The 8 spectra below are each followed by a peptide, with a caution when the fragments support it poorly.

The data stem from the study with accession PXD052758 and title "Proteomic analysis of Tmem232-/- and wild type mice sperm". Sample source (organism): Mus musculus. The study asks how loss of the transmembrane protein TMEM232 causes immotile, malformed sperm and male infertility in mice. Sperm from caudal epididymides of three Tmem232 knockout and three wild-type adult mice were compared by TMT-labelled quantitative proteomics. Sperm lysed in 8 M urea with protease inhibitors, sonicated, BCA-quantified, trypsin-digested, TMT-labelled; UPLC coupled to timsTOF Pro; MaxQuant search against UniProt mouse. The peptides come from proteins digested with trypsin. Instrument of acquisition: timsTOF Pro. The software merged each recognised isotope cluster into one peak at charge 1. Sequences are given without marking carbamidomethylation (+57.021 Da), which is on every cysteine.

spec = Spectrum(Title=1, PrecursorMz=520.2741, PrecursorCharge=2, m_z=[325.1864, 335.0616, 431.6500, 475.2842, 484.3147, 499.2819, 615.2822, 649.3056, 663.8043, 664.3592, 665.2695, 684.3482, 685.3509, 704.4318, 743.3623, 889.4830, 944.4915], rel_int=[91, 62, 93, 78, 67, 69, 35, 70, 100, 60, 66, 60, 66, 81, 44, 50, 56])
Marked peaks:
b4 484.3147
y5 684.3482
Candidates:
1. ELIKM(ox)FDK: possible, 45%
2. other: possible, 55%

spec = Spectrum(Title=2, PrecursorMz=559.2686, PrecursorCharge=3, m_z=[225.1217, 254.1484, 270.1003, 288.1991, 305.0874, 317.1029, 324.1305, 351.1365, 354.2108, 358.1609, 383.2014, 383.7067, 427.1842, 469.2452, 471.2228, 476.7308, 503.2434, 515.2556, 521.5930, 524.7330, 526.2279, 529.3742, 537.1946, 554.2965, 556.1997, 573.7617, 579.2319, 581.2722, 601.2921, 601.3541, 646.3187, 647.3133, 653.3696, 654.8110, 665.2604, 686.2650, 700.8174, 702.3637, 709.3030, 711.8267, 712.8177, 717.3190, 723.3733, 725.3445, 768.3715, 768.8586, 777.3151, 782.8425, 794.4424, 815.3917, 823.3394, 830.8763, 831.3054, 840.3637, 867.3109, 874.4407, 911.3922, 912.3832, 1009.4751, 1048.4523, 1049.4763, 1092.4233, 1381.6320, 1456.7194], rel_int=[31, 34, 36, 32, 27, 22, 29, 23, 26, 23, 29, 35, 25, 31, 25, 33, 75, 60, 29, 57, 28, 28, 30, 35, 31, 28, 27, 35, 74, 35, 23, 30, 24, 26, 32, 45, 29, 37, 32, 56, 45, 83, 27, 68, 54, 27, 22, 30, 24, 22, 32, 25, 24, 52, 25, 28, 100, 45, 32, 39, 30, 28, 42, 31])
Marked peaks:
b3 254.1484
internal HAD 324.1305
b7²⁺ 383.2014
b5 515.2556
y8²⁺ 524.7330
y9²⁺ 581.2722
y10²⁺ 654.8110
y11²⁺ 711.8267
y5 725.3445
y12²⁺ 768.3715
y6-NH3 823.3394
y6 840.3637
y7 911.3922
y8 1048.4523
Candidates:
1. GT(-h2o)INFLHADCDKFR: probable, 90%
Mods: dehydration on T2
Matched intensity: 29%
Protein match: Endoplasmic reticulum resident protein 44 (Erp44, Q9D1Q6)
Protein positions: 292-305

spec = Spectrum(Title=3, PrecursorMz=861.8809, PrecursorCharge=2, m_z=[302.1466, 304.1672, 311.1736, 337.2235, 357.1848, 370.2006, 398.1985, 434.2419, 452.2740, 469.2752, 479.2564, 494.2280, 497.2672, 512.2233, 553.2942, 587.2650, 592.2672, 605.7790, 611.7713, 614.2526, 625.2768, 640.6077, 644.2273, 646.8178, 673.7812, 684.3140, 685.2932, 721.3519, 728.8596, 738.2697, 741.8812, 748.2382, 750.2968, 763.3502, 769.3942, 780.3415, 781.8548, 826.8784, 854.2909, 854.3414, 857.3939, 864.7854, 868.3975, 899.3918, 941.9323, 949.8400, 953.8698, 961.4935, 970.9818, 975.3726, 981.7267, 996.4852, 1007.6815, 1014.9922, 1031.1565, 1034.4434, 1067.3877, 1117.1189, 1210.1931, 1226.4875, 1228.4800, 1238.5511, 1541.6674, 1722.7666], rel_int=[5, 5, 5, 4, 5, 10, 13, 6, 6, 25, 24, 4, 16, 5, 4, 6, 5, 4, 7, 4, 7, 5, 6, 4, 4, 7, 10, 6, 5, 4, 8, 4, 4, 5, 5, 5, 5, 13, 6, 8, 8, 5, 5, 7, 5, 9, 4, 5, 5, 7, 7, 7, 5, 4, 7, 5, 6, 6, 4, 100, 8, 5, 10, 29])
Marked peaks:
y2 304.1672
b3 311.1736
b4 398.1985
a5 469.2752
b5-H2O 479.2564
b5 497.2672
y6 738.2697
y10 1226.4875
precursor 1722.7666
Candidates:
1. PVNSVPEVYCCGGER: likely, 65%
2. other: unlikely, 35%

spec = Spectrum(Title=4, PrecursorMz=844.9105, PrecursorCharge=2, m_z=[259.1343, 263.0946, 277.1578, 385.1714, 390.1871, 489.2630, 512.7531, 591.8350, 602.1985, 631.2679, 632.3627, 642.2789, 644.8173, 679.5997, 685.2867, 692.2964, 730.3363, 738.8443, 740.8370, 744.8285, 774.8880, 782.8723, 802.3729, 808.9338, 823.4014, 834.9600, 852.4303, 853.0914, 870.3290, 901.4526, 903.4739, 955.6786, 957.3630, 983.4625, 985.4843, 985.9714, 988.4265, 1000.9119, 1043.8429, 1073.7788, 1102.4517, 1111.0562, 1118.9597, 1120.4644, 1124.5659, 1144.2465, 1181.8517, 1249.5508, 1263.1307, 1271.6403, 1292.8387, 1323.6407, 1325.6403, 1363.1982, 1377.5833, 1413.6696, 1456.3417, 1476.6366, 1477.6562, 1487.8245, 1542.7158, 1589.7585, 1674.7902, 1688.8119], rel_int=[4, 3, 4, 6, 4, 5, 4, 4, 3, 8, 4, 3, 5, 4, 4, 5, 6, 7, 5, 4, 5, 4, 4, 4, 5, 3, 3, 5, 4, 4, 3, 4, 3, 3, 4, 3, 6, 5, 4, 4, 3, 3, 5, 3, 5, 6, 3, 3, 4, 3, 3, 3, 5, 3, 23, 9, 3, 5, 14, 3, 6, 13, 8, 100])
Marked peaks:
y5 631.2679
y6 730.3363
y13²⁺ 738.8443
y8 988.4265
y10 1249.5508
y12 1377.5833
b13 1413.6696
y13 1476.6366
b14 1542.7158
y14 1589.7585
precursor 1688.8119
Candidates:
1. VLVGANFEEVAFDEK, carrying a sodium ion in place of a proton (+21.982 Da) at an undetermined site: probable, 90%
Protein match: Protein disulfide-isomerase (P4hb, P09103)
Protein positions: 373-387

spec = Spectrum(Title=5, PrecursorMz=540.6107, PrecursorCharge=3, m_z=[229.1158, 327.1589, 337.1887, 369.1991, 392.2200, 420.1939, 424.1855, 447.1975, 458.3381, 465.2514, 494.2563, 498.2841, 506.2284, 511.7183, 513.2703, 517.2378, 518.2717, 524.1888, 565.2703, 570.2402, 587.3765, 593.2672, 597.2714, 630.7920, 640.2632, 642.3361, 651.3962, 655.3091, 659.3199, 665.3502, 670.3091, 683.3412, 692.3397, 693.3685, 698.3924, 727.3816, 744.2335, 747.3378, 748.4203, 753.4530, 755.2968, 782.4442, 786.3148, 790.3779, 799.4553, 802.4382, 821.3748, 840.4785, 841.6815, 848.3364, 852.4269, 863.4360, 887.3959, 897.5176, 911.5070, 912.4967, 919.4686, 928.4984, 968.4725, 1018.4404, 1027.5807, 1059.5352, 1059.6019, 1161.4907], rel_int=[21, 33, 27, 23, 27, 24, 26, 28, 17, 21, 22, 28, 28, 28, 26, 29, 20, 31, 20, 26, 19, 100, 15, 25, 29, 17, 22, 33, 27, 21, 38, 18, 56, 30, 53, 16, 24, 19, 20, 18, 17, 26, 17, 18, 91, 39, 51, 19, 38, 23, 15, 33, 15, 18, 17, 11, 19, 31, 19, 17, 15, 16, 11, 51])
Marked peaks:
b4-NH3 447.1975
y4 458.3381
b9²⁺ 517.2378
a5 565.2703
y5 587.3765
b5 593.2672
b6 692.3397
y7-NH3 782.4442
y7 799.4553
b7 821.3748
y8 928.4984
y9 1027.5807
Candidates:
1. SGRYEVEET(-h2o)EVVIK: unlikely, 25%
2. SGRYEVEE(-h2o)TEVVIK: unlikely, 15%
3. other: possible, 60%
The fragments leave the site open.

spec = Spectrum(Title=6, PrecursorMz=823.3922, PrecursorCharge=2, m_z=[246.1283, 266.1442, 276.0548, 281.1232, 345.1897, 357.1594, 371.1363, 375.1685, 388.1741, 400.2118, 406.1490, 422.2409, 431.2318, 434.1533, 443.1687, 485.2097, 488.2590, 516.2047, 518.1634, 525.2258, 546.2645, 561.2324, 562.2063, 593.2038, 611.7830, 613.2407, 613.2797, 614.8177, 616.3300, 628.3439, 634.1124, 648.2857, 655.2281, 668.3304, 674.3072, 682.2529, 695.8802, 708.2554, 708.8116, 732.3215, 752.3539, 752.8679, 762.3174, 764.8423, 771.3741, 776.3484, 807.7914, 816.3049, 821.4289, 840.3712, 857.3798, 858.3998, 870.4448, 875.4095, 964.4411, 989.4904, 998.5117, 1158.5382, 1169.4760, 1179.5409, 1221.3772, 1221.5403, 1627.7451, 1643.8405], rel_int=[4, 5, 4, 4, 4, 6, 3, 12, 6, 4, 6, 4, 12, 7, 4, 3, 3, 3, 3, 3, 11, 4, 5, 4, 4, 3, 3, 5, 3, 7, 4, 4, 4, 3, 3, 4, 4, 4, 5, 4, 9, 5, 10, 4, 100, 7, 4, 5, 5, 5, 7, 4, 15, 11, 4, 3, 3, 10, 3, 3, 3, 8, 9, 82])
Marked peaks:
b3-H2O 357.1594
b3 375.1685
y4 431.2318
internal CLC 434.1533
b4 488.2590
y5 546.2645
b5 648.2857
y7 771.3741
b6 776.3484
b7-NH3 858.3998
y8 870.4448
b7 875.4095
y9 998.5117
y10 1158.5382
Candidates:
1. ITCLCQVPQN(deam)AANR: probable, 95%
Mods: deamidation on N10
Matched intensity: 41%
Protein match: Alanine--tRNA ligase, cytoplasmic (Aars1, Q8BGQ7)
Protein positions: 899-912

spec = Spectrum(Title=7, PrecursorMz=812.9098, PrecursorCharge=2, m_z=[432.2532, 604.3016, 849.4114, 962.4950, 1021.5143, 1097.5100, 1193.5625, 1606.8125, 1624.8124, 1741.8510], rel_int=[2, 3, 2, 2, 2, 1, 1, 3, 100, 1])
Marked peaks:
y4 432.2532
y6 604.3016
b10 1021.5143
b12 1193.5625
precursor 1624.8124
Candidates:
1. LAVEALSSLDGDLSGR + a sodium ion in place of a proton (+21.982 Da) (site open): possible, 40%
2. other: possible, 60%

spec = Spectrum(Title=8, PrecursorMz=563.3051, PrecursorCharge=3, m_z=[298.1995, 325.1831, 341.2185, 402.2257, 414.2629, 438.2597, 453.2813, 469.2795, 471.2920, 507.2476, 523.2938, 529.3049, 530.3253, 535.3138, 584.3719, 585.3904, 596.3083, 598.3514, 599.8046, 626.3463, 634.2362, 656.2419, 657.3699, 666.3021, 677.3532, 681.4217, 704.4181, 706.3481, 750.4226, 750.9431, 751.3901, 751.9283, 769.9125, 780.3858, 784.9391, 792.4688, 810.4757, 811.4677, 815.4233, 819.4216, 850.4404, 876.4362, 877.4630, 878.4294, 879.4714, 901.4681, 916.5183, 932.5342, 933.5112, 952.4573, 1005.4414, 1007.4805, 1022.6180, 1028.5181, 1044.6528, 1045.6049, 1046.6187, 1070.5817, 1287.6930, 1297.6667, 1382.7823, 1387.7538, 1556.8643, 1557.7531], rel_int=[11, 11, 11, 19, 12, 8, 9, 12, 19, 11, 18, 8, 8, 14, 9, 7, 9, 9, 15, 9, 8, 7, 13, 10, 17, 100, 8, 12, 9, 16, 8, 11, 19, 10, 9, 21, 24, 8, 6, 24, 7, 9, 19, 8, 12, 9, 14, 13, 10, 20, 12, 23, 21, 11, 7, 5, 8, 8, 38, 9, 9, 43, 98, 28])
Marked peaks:
internal LGPG 325.1831
y7²⁺ 341.2185
y4 414.2629
y5 471.2920
y6 584.3719
b6 666.3021
y7 681.4217
y14²⁺ 750.4226
y8-H2O 792.4688
y8 810.4757
a8 850.4404
b8 878.4294
b9 1007.4805
y10 1022.6180
y12 1287.6930
y15 1556.8643
Candidates:
1. MGLVDQLVEPLGPGIK + a sodium ion in place of a proton (+21.982 Da) (site open): probable, 90%
Protein match: Trifunctional enzyme subunit alpha, mitochondrial (Hadha, Q8BMS1)
Protein positions: 215-230